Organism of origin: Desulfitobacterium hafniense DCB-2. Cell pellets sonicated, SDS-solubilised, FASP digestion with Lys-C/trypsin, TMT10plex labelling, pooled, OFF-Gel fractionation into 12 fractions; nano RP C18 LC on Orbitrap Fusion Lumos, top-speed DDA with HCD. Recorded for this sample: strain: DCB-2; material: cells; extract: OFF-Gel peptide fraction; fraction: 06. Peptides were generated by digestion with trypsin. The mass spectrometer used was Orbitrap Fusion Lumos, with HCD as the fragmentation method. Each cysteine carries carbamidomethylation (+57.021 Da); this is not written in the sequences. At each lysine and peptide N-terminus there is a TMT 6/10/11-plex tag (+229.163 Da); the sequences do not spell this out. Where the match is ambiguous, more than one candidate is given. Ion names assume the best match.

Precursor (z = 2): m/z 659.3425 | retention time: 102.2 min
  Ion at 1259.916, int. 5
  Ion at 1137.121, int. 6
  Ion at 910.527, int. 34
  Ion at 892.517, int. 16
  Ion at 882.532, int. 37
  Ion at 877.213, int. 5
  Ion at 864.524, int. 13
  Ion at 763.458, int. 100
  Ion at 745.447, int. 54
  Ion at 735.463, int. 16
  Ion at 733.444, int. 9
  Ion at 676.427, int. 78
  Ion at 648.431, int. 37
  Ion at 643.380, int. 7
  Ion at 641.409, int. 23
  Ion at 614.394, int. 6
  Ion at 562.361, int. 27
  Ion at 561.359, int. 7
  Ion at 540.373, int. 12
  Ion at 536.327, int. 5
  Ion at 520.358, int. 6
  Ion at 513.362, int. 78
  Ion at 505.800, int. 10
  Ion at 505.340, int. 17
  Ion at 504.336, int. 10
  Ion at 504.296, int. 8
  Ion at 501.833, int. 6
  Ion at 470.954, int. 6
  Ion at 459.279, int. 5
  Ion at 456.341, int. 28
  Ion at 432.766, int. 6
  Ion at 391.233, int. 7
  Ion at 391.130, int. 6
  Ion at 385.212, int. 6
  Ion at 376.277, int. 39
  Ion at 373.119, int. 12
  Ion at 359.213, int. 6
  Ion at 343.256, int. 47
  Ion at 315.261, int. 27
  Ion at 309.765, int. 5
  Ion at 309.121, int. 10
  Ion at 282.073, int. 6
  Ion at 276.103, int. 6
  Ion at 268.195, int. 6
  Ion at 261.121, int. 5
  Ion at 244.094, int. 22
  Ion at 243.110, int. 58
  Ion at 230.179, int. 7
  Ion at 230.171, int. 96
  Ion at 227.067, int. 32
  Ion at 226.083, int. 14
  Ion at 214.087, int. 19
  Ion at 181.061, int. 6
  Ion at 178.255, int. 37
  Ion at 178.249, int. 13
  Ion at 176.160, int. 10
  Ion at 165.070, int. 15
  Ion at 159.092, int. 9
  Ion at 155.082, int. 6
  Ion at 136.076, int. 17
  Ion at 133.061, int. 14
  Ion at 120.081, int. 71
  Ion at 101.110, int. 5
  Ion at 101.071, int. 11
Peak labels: {"133.061": "y1+ +N", "261.121": "y2+ +Q", "343.256": "b1+ +I", "456.341": "b2+ +L", "513.362": "b3+ +G", "676.427": "b4+ +Y", "763.458": "b5+ +S", "910.527": "b6+ +F", "243.110": "y2-H2O+", "244.094": "y2-NH3+", "391.130": "y3-NH3+", "745.447": "b5-H2O+", "892.517": "b6-H2O+", "315.261": "a1+", "648.431": "a4+", "735.463": "a5+", "882.532": "a6+", "276.103": "int(M(+15.99)Q)", "101.071": "imm. Q", "120.081": "imm. F", "136.076": "imm. Y", "230.171": "intact tag"}
Call: ILGYSFM(+15.99)QN [0.99]
Formula: C57[13C]4H93N12[15N]O17S; Monoisotopic mass: 1316.6638 Da; Explained intensity: 65%; Bonds covered: 8 of 8; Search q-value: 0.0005; Protein's organism: Desulfitobacterium hafniense; Observed mass: 1316.670 Da